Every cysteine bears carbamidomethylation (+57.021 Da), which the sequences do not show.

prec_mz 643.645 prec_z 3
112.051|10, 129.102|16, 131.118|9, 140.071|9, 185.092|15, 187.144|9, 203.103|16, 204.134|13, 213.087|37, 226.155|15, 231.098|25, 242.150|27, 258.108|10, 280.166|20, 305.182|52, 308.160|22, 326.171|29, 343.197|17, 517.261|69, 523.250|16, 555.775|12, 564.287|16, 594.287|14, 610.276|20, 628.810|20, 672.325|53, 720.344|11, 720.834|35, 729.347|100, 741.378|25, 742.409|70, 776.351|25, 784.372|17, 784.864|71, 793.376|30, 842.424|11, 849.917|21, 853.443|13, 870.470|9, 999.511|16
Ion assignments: 204.13: y2 +GK; 305.18: y3 +T; 517.26: y5 +PN(deam); 742.41: y7 +PK; 870.47: y8 +Q; 999.51: y9 +E; 564.29: y10 2+ +Q; 628.81: y11 2+ +E; 672.33: y12 2+ +S; 729.35: y13 2+ +N; 793.38: y14 2+ +Q; 849.92: y15 2+ +L; 231.10: b2 +ET; 129.10: y1-H2O; 853.44: y8-NH3; 555.78: y10-NH3 2+; 720.34: y13-H2O 2+; 720.83: y13-NH3 2+; 784.37: y14-H2O 2+; 784.86: y14-NH3 2+; 213.09: b2-H2O; 326.17: b3-H2O; 203.10: a2; 226.16: internal-PK; 242.15: internal-LQ; 258.11: internal-EQ; 343.20: internal-TLQ
Assignment: ETLQNSEQEQPKPN(deam)TGK
ID confidence: near certain, 98%
Mods: deamidation on N14; Theoretical neutral mass: 1927.9123 Da; Matched intensity: 80%; Backbone bonds with an ion: 12 of 16; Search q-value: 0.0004; From protein: Leucine-rich repeat flightless-interacting protein 1 (Lrrfip1, Q3UZ39); Location: 260-276; Observed mass: 1927.913 Da

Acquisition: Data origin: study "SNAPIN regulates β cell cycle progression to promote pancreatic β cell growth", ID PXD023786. Derived from Mus musculus. The sample: strain: Min6; material: pancreatic beta cell line cells; treatment: anti-Flag pull-down; extract: Flag immunoprecipitation eluate. Proteins were proteolysed with trypsin. MS2 spectra: HCD, acquired on Orbitrap Fusion Lumos.